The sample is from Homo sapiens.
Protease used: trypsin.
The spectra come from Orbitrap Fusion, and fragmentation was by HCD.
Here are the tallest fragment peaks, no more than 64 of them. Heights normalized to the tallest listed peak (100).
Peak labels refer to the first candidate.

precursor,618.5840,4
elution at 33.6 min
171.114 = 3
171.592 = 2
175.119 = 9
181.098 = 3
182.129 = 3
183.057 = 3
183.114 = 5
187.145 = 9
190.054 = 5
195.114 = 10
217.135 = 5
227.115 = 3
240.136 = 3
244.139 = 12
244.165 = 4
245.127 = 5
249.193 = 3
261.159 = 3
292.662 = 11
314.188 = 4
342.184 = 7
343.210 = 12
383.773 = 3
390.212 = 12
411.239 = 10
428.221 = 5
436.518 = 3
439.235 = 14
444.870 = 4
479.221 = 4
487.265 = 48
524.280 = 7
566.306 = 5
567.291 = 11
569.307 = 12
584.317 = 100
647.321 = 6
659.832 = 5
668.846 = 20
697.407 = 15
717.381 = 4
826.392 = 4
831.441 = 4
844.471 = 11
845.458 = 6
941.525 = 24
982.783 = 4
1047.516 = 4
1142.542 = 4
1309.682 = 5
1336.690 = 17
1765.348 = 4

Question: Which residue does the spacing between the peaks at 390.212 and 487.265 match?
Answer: Observed 97.053, residue mass 97.053, matched to proline (P).

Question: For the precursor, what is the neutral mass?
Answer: (m/z − 1.00728) × 4 = 2470.307 Da.

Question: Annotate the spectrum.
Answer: y1 175.119, y4 390.212, y5 487.265, y6 584.317, y6(2+) 292.662, y8 844.471, y9 941.525, b2 244.139, b3 343.210, b5 569.307, b6 697.407, b13 1336.690, b13(2+) 668.846, b14(2+) 717.381, y2-NH3 245.127, y6-H2O 566.306, y6-NH3 567.291, b2-NH3 227.115, int. PP 195.114, int. FL 261.159, int. PPF 342.184, int. PPPF 439.235

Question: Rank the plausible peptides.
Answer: SRVPEKPASGPTEPPPFLPPAGSR (prob. 99%)

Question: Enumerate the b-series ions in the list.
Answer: b2, b3, b5, b6, b13 and b14.

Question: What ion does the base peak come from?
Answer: The peak at m/z 584.317 is assigned to y6, which represents the last 6 residues (PPAGSR), charge 1+.

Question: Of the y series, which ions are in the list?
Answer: y1, y4, y5, y6, y8 and y9.

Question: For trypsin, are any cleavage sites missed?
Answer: Missed sites: 1, after R2.